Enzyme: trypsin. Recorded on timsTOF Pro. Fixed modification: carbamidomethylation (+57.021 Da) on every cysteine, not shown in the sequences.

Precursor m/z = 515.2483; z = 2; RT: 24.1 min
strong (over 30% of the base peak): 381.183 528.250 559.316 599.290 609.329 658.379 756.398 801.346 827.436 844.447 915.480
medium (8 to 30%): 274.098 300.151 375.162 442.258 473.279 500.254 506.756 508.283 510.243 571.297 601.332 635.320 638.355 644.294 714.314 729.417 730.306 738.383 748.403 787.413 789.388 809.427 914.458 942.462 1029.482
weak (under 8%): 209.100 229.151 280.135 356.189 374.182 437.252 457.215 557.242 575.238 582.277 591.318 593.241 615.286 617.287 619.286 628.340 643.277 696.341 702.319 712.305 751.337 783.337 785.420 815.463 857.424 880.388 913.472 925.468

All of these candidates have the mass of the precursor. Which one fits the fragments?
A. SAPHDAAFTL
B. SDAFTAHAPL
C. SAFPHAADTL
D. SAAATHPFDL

Answer: B

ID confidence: 99%
Peak identities:
  229.15 y2
  437.25 y4
  508.28 y5
  609.33 y6
  756.40 y7
  827.44 y8
  942.46 y9
  274.10 b3
  593.24 b6
  730.31 b7
  801.35 b8
  591.32 y6-H2O
  738.38 y7-H2O
  809.43 y8-H2O
  575.24 b6-H2O
  712.31 b7-H2O
  783.34 b8-H2O
  880.39 b9-H2O
  702.32 a7
  381.18 internal TAHA
  457.22 internal FTAH
Probably mixed in: IADAVAELAR, charge 2, m/z 514.78; its peaks: b3 300.15, y5 559.32, y6 658.38, y7 729.42, y8 844.45, y9 915.48